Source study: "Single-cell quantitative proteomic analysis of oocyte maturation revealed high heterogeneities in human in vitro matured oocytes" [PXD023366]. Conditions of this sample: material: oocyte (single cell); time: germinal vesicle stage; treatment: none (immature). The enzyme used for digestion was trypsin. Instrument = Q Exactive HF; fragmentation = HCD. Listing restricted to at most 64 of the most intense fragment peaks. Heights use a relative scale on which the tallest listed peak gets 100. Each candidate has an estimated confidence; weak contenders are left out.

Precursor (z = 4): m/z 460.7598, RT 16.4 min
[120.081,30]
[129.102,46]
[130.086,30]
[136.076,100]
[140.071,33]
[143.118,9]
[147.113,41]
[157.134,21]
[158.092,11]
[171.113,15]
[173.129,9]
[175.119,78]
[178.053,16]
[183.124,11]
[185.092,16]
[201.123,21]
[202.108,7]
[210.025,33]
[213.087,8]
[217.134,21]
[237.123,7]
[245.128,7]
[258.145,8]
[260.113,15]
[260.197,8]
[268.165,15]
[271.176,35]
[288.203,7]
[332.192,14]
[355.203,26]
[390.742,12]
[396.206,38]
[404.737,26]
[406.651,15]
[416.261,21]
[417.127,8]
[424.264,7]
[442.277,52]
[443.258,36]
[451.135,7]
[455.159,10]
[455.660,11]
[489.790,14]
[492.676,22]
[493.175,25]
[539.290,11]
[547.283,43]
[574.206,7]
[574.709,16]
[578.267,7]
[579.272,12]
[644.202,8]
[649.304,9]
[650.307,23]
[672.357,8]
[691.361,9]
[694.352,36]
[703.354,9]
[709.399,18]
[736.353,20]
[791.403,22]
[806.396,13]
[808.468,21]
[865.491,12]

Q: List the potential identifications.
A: KSVHSVAVIGAPFSQGQK [high]

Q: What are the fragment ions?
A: 120.08 = imm(F) | 129.10 = y1-H2O | 130.09 = y1-NH3 | 147.11 = y1 | 258.15 = y2-NH3 | 332.19 = y3 | 355.20 = b7 2+ | 396.21 = y7 2+ | 404.74 = b8 2+ | 489.79 = b10 2+ | 539.29 = b5 | 547.28 = y5 | 694.35 = y6 | 709.40 = b7 | 791.40 = y7 | 808.47 = b8

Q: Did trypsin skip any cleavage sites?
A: The number of missed sites is 1: after K1.

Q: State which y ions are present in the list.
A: y1, y3, y5, y6 and y7.

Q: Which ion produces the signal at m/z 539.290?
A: Assignment for m/z 539.290: b5, i.e. the first 5 residues (KSVHS), charge 1+.

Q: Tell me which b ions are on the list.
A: b5, b7, b8 and b10.